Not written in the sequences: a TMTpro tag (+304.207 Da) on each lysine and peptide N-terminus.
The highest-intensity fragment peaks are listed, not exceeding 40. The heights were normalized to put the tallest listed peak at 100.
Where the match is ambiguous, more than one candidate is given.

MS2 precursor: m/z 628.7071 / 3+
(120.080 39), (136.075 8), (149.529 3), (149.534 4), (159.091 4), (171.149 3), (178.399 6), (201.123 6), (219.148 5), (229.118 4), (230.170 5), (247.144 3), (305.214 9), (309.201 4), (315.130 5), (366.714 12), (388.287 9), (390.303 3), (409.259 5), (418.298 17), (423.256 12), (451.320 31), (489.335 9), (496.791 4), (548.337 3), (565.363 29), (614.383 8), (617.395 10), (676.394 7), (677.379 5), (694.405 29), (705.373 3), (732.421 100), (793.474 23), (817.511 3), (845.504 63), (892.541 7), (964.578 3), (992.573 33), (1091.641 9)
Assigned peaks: [(451.320, "y1 +K"), (565.363, "y2 +N"), (694.405, "y3 +E"), (793.474, "y4 +V"), (892.541, "y5 +V"), (418.298, "b1 +I"), (489.335, "b2 +A"), (617.395, "b3 +Q"), (732.421, "b4 +D"), (845.504, "b5 +I"), (992.573, "b6 +F"), (1091.641, "b7 +V"), (548.337, "y2-NH3"), (676.394, "y3-H2O"), (677.379, "y3-NH3"), (390.303, "a1"), (817.511, "a5"), (964.578, "a6"), (201.123, "int. DI-CO"), (219.148, "int. FV-CO"), (229.118, "int. DI"), (247.144, "int. FV"), (315.130, "int. AQD"), (120.080, "F immonium"), (305.214, "intact tag")]
Peptide call: IAQDIFVVENK
Estimated probability: 99%
Other contenders: none found
Modified residues: only the fixed ones; Theoretical neutral mass: 1883.1013 Da; Precursor error: -1.0 ppm; Backbone bonds with an ion: 10 of 10; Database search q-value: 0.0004

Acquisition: Organism(s): Saccharomyces cerevisiae. Recorded for this sample: strain: W303; material: cells; genotype: wild type; medium: YEPD (yeast extract, peptone, glucose); method: TMT isobaric labelling. Proteolysis was carried out with trypsin. The fragmentation method was HCD.